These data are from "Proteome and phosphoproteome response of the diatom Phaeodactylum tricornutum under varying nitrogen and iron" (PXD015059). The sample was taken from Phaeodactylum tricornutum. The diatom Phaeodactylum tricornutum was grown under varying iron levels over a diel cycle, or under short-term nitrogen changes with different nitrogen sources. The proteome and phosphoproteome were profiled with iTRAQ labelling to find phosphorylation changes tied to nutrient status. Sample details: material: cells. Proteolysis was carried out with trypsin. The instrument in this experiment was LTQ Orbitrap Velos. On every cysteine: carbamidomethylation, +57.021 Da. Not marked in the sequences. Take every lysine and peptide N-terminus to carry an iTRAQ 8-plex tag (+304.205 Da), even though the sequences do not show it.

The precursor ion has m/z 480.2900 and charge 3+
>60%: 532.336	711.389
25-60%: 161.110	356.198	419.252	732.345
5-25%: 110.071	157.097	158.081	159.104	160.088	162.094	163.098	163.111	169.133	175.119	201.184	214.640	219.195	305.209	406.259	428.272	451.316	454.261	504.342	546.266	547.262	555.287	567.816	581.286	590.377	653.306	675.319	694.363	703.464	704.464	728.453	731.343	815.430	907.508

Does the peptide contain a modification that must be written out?
No.

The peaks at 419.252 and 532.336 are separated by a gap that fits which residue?
The distance between the peaks is 113.084, which fits the residue mass of leucine or isoleucine (L/I), 113.084.

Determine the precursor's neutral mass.
With 1.00728 as the proton mass, (m/z − 1.00728) × 3 = 1437.848 Da.

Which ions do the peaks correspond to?
175.119 [y1 +R], 428.272 [y3 +RP], 214.640 [y3 2+], 711.389 [y6 +PAD], 356.198 [y6 2+], 907.508 [y8 +PV], 454.261 [y8 2+], 419.252 [b2 +GG], 532.336 [b3 +I], 728.453 [b5 +PV], 694.363 [y6-NH3], 504.342 [a3]

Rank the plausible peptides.
GGIPVPADRPR - 90%

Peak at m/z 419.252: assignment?
m/z 419.252 is assigned as b2, that is, the first 2 residues (GG), charge 1+.